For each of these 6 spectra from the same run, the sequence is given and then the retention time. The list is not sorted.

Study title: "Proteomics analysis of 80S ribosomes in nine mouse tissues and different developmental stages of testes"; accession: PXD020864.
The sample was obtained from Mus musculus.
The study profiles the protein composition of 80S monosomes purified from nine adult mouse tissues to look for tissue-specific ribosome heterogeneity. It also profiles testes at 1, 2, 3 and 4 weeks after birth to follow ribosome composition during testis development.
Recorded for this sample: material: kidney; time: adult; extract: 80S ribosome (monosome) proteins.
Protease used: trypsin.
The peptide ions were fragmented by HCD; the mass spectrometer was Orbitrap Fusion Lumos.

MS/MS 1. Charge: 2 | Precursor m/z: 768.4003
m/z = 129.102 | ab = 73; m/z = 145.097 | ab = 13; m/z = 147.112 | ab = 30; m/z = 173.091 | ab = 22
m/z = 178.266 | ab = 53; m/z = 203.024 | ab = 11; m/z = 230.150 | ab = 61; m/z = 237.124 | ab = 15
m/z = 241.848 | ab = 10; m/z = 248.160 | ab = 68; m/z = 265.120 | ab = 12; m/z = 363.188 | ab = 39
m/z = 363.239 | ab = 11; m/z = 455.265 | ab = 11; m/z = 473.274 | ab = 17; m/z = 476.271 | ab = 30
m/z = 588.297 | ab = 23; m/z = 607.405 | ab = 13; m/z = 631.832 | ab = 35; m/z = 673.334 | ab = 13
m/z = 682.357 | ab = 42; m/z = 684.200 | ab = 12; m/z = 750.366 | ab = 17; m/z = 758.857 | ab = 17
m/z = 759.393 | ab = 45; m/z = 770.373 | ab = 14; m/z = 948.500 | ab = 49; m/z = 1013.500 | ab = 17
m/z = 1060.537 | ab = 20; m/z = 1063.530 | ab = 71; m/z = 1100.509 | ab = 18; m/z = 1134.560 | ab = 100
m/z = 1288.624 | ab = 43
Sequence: TATKADGSTQVIDTK (prob. 99%)
Assigned peaks: 129.102 (y1-H2O), 145.097 (a2), 147.112 (y1), 173.091 (b2), 230.150 (y2-H2O), 248.160 (y2), 363.188 (y3), 455.265 (b5-H2O), 473.274 (b5), 476.271 (y4), 588.297 (b6), 631.832 (y12^2), 682.357 (y13^2), 759.393 (parent-H2O^2), 948.500 (y9), 1060.537 (b11), 1063.530 (y10), 1134.560 (y11), 1288.624 (b13)
RT (min): 21.3

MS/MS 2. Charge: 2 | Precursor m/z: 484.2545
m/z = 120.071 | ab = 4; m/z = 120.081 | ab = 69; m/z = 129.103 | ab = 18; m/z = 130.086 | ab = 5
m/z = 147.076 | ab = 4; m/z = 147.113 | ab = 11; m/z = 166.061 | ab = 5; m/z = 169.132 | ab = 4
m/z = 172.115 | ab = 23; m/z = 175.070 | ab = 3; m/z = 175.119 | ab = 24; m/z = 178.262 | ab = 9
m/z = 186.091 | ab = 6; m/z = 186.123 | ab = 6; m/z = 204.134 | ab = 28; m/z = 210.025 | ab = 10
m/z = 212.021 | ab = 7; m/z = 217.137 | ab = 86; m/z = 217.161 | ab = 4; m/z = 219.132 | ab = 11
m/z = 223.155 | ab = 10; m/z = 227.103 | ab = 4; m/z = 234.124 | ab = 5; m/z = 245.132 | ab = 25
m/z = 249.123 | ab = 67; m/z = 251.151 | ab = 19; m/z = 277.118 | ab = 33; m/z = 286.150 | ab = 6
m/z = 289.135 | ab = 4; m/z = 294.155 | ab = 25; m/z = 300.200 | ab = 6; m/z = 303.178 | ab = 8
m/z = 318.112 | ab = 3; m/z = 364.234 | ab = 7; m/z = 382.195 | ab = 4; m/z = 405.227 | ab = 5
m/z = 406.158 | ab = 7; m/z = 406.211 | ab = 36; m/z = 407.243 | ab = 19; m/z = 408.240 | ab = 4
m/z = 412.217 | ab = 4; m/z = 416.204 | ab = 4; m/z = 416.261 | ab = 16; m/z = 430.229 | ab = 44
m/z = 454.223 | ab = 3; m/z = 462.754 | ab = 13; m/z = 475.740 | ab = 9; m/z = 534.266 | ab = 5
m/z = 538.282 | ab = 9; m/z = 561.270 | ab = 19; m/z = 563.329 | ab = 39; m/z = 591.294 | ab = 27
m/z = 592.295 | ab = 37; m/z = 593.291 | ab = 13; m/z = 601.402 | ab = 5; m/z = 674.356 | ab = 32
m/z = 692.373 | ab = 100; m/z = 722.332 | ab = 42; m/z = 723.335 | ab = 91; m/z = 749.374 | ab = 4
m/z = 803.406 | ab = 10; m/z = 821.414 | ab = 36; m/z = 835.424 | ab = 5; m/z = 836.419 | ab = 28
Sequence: (+43.01)-LHLMPEGK (prob. 85%)
Assigned peaks: 129.103 (a1), 130.086 (y1-NH3), 147.113 (y1), 186.123 (y2-H2O), 204.134 (y2), 294.155 (b2), 406.211 (y7^2), 407.243 (b3), 412.217 (y4-H2O), 430.229 (y4), 475.740 (parent-NH3^2), 538.282 (b4), 561.270 (y5), 674.356 (y6)
RT (min): 47.2

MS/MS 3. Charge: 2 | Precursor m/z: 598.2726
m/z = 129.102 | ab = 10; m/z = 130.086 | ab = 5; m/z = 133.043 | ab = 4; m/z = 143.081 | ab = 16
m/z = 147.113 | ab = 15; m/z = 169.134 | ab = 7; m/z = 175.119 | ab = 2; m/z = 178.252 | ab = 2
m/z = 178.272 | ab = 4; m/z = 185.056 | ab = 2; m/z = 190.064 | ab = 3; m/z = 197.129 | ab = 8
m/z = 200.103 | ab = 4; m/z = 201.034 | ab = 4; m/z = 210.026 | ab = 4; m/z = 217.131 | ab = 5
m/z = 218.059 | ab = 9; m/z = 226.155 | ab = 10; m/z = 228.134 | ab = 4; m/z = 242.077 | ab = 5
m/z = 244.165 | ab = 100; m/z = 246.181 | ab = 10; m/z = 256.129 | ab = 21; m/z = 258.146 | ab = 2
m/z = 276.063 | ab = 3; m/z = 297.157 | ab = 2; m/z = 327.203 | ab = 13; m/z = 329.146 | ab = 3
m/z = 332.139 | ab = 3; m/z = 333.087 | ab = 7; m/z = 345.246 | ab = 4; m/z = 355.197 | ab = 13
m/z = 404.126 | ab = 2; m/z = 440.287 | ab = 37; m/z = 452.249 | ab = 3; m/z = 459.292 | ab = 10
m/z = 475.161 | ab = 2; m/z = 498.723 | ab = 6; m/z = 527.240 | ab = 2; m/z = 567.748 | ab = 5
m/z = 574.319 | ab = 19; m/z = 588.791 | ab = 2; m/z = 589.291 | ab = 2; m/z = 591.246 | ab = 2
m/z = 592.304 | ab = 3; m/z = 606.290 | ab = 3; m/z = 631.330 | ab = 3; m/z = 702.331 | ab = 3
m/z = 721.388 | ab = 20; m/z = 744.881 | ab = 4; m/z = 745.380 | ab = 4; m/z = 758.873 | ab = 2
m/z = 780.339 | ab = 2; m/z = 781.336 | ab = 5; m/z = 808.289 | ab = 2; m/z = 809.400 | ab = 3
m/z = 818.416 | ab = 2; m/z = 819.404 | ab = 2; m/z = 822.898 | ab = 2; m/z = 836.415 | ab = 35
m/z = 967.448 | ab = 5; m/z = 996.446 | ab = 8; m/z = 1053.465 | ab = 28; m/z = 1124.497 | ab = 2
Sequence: AAGC(+57.02)DFN(+0.98)NVVK (prob. 95%)
Assigned peaks: 129.102 (y1-H2O), 130.086 (y1-NH3), 133.043 (Imm-C(cam)), 143.081 (b2), 147.113 (y1), 200.103 (b3), 246.181 (y2), 329.146 (internal-N(+0.98)NV), 333.087 (internal-GC(+57.02)D), 345.246 (y3), 404.126 (internal-AGC(+57.02)D), 459.292 (y4), 475.161 (b5), 498.723 (y8^2), 527.240 (y9^2), 574.319 (y5), 721.388 (y6), 836.415 (y7), 996.446 (y8), 1053.465 (y9), 1124.497 (y10)
RT (min): 30.8

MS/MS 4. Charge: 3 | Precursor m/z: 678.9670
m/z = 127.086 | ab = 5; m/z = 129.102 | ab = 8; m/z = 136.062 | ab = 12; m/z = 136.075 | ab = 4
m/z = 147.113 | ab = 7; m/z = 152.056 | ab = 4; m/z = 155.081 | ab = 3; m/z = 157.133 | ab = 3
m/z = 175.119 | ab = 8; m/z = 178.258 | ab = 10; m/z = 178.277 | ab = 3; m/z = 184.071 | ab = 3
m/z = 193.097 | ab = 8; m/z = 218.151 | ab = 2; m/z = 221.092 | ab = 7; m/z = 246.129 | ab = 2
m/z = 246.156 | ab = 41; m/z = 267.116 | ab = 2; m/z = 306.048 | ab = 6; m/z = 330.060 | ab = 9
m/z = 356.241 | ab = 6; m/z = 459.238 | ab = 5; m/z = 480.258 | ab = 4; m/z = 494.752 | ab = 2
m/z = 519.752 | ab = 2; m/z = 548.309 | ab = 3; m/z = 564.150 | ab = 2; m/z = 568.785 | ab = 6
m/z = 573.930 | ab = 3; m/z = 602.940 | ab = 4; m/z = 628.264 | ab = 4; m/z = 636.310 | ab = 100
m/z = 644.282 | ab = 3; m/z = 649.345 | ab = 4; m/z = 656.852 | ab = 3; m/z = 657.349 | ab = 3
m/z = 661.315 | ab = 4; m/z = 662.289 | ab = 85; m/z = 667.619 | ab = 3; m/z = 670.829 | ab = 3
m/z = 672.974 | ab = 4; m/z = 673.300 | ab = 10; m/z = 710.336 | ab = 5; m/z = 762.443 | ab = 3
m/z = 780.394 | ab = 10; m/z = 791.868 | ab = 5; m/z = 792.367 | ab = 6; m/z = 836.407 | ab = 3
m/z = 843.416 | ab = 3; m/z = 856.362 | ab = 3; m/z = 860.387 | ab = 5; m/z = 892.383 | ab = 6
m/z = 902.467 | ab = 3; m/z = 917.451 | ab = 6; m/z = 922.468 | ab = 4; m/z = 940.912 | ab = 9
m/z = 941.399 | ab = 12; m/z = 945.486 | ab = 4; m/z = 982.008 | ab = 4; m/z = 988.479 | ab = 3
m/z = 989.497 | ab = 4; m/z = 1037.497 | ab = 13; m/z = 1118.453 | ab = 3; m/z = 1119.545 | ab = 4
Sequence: NNSHYYHMAHGKDFASR (prob. 99%)
Assigned peaks: 136.075 (Imm-Y), 175.119 (y1), 459.238 (y8^2), 480.258 (y4), 494.752 (y9^2), 573.930 (y14^3), 628.264 (b10^2), 672.974 (parent-H2O^3), 673.300 (parent-NH3^3), 710.336 (y12^2), 780.394 (y7), 791.868 (y13^2), 792.367 (y13^2 iso1), 860.387 (y14^2), 917.451 (y8), 988.479 (y9), 1118.453 (b9), 1119.545 (y10)
RT (min): 30.8

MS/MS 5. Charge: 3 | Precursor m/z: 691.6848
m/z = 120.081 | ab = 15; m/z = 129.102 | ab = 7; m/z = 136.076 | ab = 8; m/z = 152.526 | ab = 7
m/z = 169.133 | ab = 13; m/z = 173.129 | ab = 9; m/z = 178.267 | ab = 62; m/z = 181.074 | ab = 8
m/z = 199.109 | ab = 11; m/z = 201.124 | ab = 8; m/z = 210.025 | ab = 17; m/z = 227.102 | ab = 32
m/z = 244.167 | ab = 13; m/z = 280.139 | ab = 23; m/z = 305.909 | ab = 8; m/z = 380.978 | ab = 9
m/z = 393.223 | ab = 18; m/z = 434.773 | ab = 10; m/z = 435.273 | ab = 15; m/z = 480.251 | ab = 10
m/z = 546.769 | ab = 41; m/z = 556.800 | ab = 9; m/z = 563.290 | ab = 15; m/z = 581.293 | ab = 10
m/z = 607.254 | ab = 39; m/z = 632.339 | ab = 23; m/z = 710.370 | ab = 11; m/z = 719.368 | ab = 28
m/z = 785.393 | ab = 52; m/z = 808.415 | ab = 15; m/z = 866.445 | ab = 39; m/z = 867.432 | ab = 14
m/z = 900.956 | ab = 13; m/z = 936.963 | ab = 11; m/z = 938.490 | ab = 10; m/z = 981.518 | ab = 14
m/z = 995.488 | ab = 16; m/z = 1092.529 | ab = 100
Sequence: (+43.01)-HVLSTFGPVPEFSGATVER (prob. 85%)
Assigned peaks: 120.081 (Imm-F), 173.129 (internal-LS-CO), 181.074 (b1), 199.109 (internal-PE-CO), 201.124 (internal-LS), 227.102 (internal-PE), 280.139 (b2), 393.223 (b3), 480.251 (b4), 546.769 (y10^2), 563.290 (b5-H2O), 581.293 (b5), 632.339 (y6), 710.370 (b6-H2O), 719.368 (y7), 785.393 (b7), 866.445 (y8), 938.490 (y18-NH3^2), 981.518 (b9), 995.488 (y9), 1092.529 (y10)
RT (min): 74.0

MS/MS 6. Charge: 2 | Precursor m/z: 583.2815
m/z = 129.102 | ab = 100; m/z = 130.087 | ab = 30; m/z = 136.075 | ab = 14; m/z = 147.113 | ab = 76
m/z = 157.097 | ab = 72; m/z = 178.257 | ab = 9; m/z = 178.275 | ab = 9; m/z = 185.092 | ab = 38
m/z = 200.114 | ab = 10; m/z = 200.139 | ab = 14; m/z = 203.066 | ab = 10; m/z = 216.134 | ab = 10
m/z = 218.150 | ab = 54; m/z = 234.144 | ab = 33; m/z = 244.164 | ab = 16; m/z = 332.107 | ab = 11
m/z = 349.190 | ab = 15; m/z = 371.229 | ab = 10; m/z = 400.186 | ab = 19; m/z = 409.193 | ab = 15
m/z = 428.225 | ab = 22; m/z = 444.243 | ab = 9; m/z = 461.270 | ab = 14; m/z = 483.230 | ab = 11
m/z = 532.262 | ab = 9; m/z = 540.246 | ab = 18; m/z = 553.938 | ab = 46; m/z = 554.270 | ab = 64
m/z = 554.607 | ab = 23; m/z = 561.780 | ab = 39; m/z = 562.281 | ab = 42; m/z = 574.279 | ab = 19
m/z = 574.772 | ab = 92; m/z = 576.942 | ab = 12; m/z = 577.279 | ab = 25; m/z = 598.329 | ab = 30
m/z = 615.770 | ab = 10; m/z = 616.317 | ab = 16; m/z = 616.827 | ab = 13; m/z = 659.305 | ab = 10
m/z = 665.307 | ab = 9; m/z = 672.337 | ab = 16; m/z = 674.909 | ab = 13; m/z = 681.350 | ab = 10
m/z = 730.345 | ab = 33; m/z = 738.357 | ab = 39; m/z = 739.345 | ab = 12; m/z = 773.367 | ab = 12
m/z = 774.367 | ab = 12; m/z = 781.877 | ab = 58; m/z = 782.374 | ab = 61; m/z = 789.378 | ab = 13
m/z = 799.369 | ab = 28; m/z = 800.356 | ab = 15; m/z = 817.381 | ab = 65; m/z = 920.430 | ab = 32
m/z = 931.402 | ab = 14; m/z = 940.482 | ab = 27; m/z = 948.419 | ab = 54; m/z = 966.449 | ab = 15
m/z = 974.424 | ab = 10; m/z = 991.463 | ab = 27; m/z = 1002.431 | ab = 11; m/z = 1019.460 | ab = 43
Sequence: (+43.01)-RLDSGSASMAK (prob. 85%)
Assigned peaks: 129.102 (y1-H2O), 130.087 (y1-NH3), 147.113 (y1), 200.114 (b1), 200.139 (y2-H2O), 203.066 (internal-DS), 218.150 (y2), 349.190 (y3), 400.186 (b8-H2O^2), 409.193 (b8^2), 428.225 (b3), 554.270 (b5-H2O), 574.279 (parent-H2O^2), 574.772 (parent-NH3^2), 659.305 (b6), 730.345 (b7), 799.369 (b8-H2O), 800.356 (b8-NH3), 817.381 (b8), 920.430 (a9), 931.402 (b9-NH3), 948.419 (b9), 966.449 (y10), 991.463 (a10), 1002.431 (b10-NH3), 1019.460 (b10)
RT (min): 21.0